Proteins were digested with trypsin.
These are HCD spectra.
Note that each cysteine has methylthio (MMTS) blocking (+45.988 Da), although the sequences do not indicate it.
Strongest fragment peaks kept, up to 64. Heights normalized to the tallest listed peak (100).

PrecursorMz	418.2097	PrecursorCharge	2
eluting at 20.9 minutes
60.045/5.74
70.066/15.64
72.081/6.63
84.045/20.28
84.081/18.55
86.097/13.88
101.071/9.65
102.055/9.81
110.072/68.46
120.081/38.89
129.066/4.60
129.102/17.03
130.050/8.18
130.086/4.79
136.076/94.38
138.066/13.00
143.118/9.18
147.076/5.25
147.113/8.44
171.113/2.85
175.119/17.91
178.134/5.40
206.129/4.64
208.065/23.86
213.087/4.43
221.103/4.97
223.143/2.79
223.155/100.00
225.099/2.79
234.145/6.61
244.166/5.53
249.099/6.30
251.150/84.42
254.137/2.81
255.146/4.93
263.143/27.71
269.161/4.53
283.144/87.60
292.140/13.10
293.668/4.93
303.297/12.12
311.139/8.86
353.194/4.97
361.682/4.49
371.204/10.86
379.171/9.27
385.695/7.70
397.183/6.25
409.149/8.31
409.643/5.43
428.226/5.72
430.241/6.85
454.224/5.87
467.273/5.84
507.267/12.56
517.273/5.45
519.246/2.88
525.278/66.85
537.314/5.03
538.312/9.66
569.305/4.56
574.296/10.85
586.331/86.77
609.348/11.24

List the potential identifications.
#1 YFPGHSK (prob. 98%)

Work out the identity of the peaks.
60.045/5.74 S immonium
70.066/15.64 P immonium
72.081/6.63 ?
84.045/20.28 ?
84.081/18.55 K-NH3 immonium
86.097/13.88 ?
101.071/9.65 ?
102.055/9.81 ?
110.072/68.46 H immonium
120.081/38.89 F immonium
129.066/4.60 ?
129.102/17.03 y1-H2O
130.050/8.18 ?
130.086/4.79 y1-NH3
136.076/94.38 Y immonium
138.066/13.00 ?
143.118/9.18 ?
147.076/5.25 ?
147.113/8.44 y1
171.113/2.85 ?
175.119/17.91 ?
178.134/5.40 ?
206.129/4.64 ?
208.065/23.86 ?
213.087/4.43 ?
221.103/4.97 ?
223.143/2.79 ?
223.155/100.00 ?
225.099/2.79 int HS
234.145/6.61 y2
244.166/5.53 ?
249.099/6.30 ?
251.150/84.42 ?
254.137/2.81 y5-H2O++
255.146/4.93 ?
263.143/27.71 y5++
269.161/4.53 ?
283.144/87.60 a2
292.140/13.10 int PGH
293.668/4.93 ?
303.297/12.12 ?
311.139/8.86 b2
353.194/4.97 y3-H2O
361.682/4.49 ?
371.204/10.86 y3
379.171/9.27 int PGHS
385.695/7.70 ?
397.183/6.25 ?
409.149/8.31 ?
409.643/5.43 ?
428.226/5.72 y4
430.241/6.85 ?
454.224/5.87 ?
467.273/5.84 ?
507.267/12.56 y5-H2O
517.273/5.45 ?
519.246/2.88 ?
525.278/66.85 y5
537.314/5.03 ?
538.312/9.66 ?
569.305/4.56 ?
574.296/10.85 ?
586.331/86.77 ?
609.348/11.24 ?

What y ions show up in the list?
y1, y2, y3, y4 and y5.

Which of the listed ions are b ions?
b2.

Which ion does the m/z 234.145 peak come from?
Ion y2 is the peak at m/z 234.145: the last 2 residues (SK), charge 1+.